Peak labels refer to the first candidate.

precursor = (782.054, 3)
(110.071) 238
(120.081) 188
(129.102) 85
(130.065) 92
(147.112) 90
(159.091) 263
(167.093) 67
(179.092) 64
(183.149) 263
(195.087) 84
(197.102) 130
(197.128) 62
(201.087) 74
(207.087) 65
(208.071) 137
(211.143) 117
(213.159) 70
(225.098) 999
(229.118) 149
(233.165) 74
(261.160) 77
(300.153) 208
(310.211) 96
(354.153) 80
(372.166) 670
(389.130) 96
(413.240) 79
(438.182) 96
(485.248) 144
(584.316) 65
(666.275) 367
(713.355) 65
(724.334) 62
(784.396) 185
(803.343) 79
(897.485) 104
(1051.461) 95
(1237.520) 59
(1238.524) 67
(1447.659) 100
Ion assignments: 225.098 [b2], 372.166 [b3], 666.275 [y5], 183.149 [internal LP-CO], 159.091 [Imm-W], 110.071 [Imm-H], 300.153 [internal VEA], 120.081 [Imm-F], 784.396 [b7], 229.118 [internal VE], 485.248 [b4], 197.102 [a2], 211.143 [internal LP], 897.485 [b8], 1447.659 [y11], 389.130 [internal PMC[Carbamidomethyl]], 438.182 [y3], 147.112 [y1], 129.102 [y1-H2O], 354.153 [b3-H2O], 413.240 [internal IVEA], 261.160 [internal FI], 233.165 [internal FI-CO], 201.087 [internal EA], 213.159 [internal IV], 1238.524 [y9 13C], 584.316 [b5], 207.087 [b2-H2O], 713.355 [b6], 724.334 [y11++], 1237.520 [y9]
Candidates, best first:
- SHFIVEALPIWTFHPMC[Carbamidomethyl]MK (99%)
Bond coverage: 11 of 18
Residues the ladder does not order: S1-H2, P9-I10, W11-H14, P15-M16, C17-M18

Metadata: The material is from Saccharomycopsis capsularis. Recorded for this sample: strain: CBS7262; material: cells; time: vegetative growth, 3 days; medium: YPD agar. Digestion of the proteins employed trypsin. Spectra were recorded on Q Exactive using HCD fragmentation.